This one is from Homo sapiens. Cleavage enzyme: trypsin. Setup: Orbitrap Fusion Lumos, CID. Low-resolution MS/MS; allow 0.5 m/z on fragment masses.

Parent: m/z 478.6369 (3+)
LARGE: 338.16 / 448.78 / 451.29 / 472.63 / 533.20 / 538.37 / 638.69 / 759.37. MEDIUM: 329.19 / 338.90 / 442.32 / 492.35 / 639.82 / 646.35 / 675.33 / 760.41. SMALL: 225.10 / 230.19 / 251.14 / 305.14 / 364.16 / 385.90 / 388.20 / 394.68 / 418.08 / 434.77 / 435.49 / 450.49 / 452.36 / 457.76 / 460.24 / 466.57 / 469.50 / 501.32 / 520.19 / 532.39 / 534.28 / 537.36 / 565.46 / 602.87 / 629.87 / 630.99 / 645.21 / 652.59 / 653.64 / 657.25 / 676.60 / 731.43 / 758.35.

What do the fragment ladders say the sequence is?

Precursor: m/z 478.6369; charge: 3+; neutral mass: 1432.889 Da.

Stepping through the y ions from the C-terminus, beginning from water plus a proton (19.018):
y1 451.29: +432.27 = K(+304.21)
y2 538.37: +87.08 = S
y3 675.33: +136.96 = H
From the last y ion up to MH+: 758.57 = an unassigned stretch

b-ion series, N-terminus onward, starting at 1.007 (a proton):
b2 533.20: +532.19 = possibly D + L/I, or E + V, or M + P, or N + N, after taking off the terminal +304.21
b3 646.35: +113.15 = L/I
b4 759.37: +113.02 = L/I
From the last b ion to the whole peptide (MH+ - H2O): 656.52 = an unassigned stretch

Result: <532.19>LLHSK[TMTpro], incomplete where a mass is shown. Read L as L or I.

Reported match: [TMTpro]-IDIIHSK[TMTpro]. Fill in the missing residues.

532.19 Da is [TMTpro]-ID, whose residues add up to 532.318.
Its calculated mass is 1432.890 Da, and the precursor gives 1432.889.

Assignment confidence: secure
Fragment annotation:
| m/z | ion |
|---|---|
| 338.16 | y3^2+ |
| 394.68 | y4^2+ |
| 442.32 | y5-H2O^2+ |
| 448.78 | b5^2+ |
| 451.29 | y1 |
| 452.36 | y1 13C |
| 472.63 | precursor-H2O^3+ |
| 492.35 | b6^2+ |
| 533.20 | b2 |
| 534.28 | b2 13C |
| 538.37 | y2 |
| 646.35 | b3 |
| 675.33 | y3 |
| 759.37 | b4 |
| 760.41 | b4 13C |